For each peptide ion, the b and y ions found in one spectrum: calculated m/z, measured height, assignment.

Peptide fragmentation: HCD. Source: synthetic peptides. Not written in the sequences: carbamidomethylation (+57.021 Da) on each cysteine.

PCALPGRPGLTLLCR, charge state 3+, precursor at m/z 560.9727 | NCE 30
1. m_z: 175.119 I: 6 ion: y1+
2. m_z: 258.091 I: 21 ion: b2+
3. m_z: 329.128 I: 24 ion: b3+
4. m_z: 376.697 I: 3 ion: b7++
5. m_z: 442.212 I: 6 ion: b4+
6. m_z: 560.800 I: 7 ion: b11++
7. m_z: 561.318 I: 73 ion: y4+
8. m_z: 571.827 I: 3 ion: y10++
9. m_z: 620.353 I: 91 ion: y11++
10. m_z: 676.895 I: 28 ion: y12++
11. m_z: 712.414 I: 100 ion: y13++
12. m_z: 792.429 I: 86 ion: y14++
13. m_z: 929.524 I: 8 ion: y8+

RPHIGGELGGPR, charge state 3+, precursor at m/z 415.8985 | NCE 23
1. m_z: 175.119 I: 8 ion: y1+
2. m_z: 196.114 I: 8 ion: b3++
3. m_z: 250.153 I: 16 ion: y5++
4. m_z: 252.656 I: 17 ion: b4++
5. m_z: 254.161 I: 70 ion: b2+
6. m_z: 272.172 I: 5 ion: y2+
7. m_z: 281.166 I: 14 ion: b5++
8. m_z: 309.677 I: 10 ion: b6++
9. m_z: 329.193 I: 11 ion: y3+
10. m_z: 374.198 I: 68 ion: b7++
11. m_z: 386.215 I: 100 ion: y4+
12. m_z: 391.220 I: 80 ion: b3+
13. m_z: 428.238 I: 10 ion: y9++
14. m_z: 430.741 I: 25 ion: b8++
15. m_z: 459.251 I: 8 ion: b9++
16. m_z: 487.762 I: 4 ion: b10++
17. m_z: 496.767 I: 54 ion: y10++
18. m_z: 499.299 I: 39 ion: y5+
19. m_z: 504.304 I: 7 ion: b4+
20. m_z: 618.347 I: 6 ion: b6+
21. m_z: 628.341 I: 7 ion: y6+
22. m_z: 685.363 I: 26 ion: y7+
23. m_z: 742.384 I: 84 ion: y8+
24. m_z: 747.390 I: 45 ion: b7+
25. m_z: 855.468 I: 9 ion: y9+

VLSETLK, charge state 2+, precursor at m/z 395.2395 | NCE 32
1. m_z: 147.113 I: 33 ion: y1+
2. m_z: 213.160 I: 14 ion: b2+
3. m_z: 260.197 I: 27 ion: y2+
4. m_z: 361.245 I: 31 ion: y3+
5. m_z: 490.287 I: 7 ion: y4+
6. m_z: 577.319 I: 100 ion: y5+
7. m_z: 690.403 I: 45 ion: y6+